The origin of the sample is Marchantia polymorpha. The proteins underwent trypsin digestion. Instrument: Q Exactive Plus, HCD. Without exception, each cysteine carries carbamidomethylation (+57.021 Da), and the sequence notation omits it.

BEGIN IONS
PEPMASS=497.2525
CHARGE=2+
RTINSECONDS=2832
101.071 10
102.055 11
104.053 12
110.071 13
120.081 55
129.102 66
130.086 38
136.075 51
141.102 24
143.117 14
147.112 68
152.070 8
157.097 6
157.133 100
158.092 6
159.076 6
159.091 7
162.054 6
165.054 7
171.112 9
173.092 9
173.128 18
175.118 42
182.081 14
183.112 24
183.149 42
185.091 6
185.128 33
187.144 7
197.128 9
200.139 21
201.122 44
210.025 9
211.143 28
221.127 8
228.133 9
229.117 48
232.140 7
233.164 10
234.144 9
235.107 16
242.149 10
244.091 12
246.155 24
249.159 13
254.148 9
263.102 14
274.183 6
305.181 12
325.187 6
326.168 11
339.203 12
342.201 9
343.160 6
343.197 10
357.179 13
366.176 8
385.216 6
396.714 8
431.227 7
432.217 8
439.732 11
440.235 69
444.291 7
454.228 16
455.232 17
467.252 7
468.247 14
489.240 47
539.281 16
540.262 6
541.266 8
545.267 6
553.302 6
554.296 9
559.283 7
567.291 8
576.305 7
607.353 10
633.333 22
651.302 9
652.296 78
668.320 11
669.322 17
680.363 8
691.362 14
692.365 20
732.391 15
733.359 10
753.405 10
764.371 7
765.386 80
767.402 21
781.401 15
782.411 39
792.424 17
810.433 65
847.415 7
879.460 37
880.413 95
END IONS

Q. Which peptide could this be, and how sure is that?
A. IDLYNEAR
Chance of being right: 0.99

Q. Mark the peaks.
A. 175.118 y1 +R, 246.155 y2 +A, 489.240 y4 +NE, 652.296 y5 +Y, 765.386 y6 +L, 880.413 y7 +D, 229.117 b2 +ID, 342.201 b3 +L, 158.092 y1-NH3, 201.122 a2, 102.055 immonium E, 136.075 immonium Y

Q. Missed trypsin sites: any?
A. Zero missed sites.

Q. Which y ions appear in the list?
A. y1, y2, y4, y5, y6 and y7.